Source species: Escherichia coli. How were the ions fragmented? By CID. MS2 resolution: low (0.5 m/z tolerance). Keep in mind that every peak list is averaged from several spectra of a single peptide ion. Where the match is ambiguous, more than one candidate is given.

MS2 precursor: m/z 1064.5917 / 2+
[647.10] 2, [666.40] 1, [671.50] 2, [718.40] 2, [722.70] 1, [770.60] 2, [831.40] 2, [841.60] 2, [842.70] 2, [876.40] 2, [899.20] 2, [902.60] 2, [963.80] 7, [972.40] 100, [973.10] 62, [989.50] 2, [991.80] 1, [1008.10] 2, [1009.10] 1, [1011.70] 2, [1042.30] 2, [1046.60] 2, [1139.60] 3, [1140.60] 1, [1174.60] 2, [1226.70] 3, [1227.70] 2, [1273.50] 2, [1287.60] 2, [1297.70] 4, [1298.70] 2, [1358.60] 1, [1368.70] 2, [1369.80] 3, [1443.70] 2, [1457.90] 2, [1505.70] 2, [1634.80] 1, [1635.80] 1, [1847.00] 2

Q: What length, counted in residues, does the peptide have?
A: 23 residues.

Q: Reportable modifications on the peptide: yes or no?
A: The answer is no.

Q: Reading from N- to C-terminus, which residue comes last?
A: It is lysine (K).

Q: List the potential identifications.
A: IAPPDEHAASAGGLAVGILGALK
ID confidence: firm
Also possible: -

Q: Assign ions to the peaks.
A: 671.50: y7, 831.40: b8, 841.60: y9, 963.80: y21-H2O++, 972.40: y21++, 1008.10: y22++, 1139.60: y13, 1140.60: y13 isotope, 1174.60: b13, 1226.70: y14, 1227.70: y14 isotope, 1297.70: y15, 1298.70: y15 isotope, 1368.70: y16, 1457.90: b16

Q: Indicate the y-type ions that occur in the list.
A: y7, y9, y13, y14, y15, y16, y21 and y22.

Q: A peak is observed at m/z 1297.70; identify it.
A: What appears at m/z 1297.70 is y15, namely the last 15 residues (ASAGGLAVGILGALK), charge 1+.